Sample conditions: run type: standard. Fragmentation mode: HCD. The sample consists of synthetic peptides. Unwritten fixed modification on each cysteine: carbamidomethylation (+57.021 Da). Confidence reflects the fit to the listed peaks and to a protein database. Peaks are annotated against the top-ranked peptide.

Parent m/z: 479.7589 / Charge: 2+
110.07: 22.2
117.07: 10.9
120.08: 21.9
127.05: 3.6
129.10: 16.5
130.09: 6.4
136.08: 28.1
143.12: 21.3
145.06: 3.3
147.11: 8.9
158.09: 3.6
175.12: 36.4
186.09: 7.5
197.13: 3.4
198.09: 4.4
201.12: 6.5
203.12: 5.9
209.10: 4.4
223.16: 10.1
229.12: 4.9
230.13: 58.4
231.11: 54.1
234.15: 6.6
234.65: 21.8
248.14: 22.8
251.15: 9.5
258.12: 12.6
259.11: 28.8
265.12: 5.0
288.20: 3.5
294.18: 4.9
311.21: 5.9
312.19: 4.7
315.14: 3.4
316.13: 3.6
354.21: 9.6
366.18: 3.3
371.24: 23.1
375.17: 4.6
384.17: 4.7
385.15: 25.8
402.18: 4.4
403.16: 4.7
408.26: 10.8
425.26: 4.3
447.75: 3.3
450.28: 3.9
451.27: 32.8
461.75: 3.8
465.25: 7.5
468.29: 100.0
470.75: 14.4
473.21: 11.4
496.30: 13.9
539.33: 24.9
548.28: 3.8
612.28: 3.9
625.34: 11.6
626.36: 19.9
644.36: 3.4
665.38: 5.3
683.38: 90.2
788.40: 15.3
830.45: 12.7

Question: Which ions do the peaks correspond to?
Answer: GS-CO internal 117.07, immonium F 120.08, GS-H2O internal 127.05, GS internal 145.06, y_1-NH3 158.09, y_1 175.12, PV internal 197.13, y_4^2 234.65, a_2 248.14, b_2-H2O 258.12, b_2-NH3 259.11, PPV internal 294.18, b_3-H2O 315.14, b_3-NH3 316.13, y_3-NH3 354.21, y_3 371.24, b_4-H2O 402.18, b_4-NH3 403.16, y_4-H2O 450.28, y_4-NH3 451.27, y_4 468.29, precursor-H2O^2 470.75, b_5-H2O 473.21, y_5 539.33, y_6 626.36, y_7-H2O 665.38, y_7 683.38, y_8 830.45

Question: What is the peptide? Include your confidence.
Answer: QFGSAPPVR (confident, 99%)

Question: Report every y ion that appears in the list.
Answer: y1, y3, y4, y5, y6, y7 and y8.

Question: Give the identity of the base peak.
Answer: The peak at m/z 468.29 comes from y_4, that is, the last 4 residues (PPVR), charge 1+.

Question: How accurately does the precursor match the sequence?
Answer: Taking 479.7589 as the calculated m/z, the error equals 0.0 ppm.